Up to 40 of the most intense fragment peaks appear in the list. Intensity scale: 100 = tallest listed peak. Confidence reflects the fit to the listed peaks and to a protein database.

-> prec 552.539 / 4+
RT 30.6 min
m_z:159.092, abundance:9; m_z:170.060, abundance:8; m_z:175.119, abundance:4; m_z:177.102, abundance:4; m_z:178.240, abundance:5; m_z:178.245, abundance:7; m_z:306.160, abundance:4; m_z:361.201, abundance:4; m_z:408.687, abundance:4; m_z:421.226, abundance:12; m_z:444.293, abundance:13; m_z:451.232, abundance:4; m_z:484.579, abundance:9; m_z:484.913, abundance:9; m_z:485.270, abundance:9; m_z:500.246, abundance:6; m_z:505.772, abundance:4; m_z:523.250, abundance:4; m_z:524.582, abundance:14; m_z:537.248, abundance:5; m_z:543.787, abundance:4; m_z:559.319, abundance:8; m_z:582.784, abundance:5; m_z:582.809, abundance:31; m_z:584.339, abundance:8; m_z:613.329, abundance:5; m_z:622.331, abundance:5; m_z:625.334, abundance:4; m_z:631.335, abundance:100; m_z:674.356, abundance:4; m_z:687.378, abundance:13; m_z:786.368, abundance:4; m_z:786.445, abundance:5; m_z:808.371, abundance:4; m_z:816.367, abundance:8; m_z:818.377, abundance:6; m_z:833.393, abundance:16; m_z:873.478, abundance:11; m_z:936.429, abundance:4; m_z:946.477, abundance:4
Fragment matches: 175.119 (y1 +R), 444.293 (y4 +GVL), 559.319 (y5 +D), 687.378 (y6 +Q), 786.445 (y7 +V), 873.478 (y8 +S), 505.772 (y9^2+ +H), 582.809 (y11^2+ +PG), 631.335 (y12^2+ +P), 421.226 (y12^3+), 625.334 (y18^3+), 674.356 (y19^3+ +F), 833.393 (b7), 946.477 (b8 +L), 622.331 (y12-18^2+), 816.367 (b7-17), 408.687 (b7-17^2+), 306.160 (a2), 159.092 (Imm-W)
Call: WFKEGGQLPPGHSVQDGVLR
Confidence: 0.99
Mods: none | Chemical formula: C100H151N29O28 | Share of listed intensity explained: 67% | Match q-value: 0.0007 | Protein's organism: Homo sapiens | Precursor neutral mass: 2206.127 Da

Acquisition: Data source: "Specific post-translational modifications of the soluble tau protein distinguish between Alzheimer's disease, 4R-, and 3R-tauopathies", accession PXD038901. Taxon: Homo sapiens. The peptides result from digestion with trypsin. The peptide ions were fragmented by HCD; the mass spectrometer was Orbitrap Fusion Lumos.